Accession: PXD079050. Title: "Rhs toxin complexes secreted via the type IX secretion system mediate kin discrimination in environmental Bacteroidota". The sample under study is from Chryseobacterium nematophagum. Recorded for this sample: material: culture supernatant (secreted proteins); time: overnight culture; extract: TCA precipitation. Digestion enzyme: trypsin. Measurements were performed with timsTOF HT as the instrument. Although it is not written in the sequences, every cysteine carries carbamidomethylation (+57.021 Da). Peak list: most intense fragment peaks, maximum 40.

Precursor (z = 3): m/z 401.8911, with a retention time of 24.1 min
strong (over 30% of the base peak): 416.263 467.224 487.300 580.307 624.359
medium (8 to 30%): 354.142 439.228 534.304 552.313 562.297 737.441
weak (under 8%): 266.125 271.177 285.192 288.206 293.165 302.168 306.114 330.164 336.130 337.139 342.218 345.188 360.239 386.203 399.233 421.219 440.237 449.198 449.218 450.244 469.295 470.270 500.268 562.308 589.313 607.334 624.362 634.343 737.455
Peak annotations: [(487.300, "y5"), (624.359, "y6"), (467.224, "b4"), (416.263, "y4"), (580.307, "b5"), (737.441, "y7"), (552.313, "a5"), (354.142, "b3"), (562.297, "b5-18"), (439.228, "a4"), (607.334, "y6-17"), (470.270, "y5-17"), (449.218, "b4-18"), (271.177, "y2-17"), (399.233, "y4-17"), (336.130, "b3-18"), (288.206, "y2"), (266.125, "internal-HAG"), (342.218, "y3-17")]
Matches: {"HSQ[Deamidated]LLHAGAIR": "95%"}
Elemental formula: C52H86N18O15
Monoisotopic mass: 1202.6520 Da
Bond coverage: 6 of 10
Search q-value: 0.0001
Taxon: Chryseobacterium nematophagum
Stretches of unproven order: H1-Q3, G8-A9, I10-R11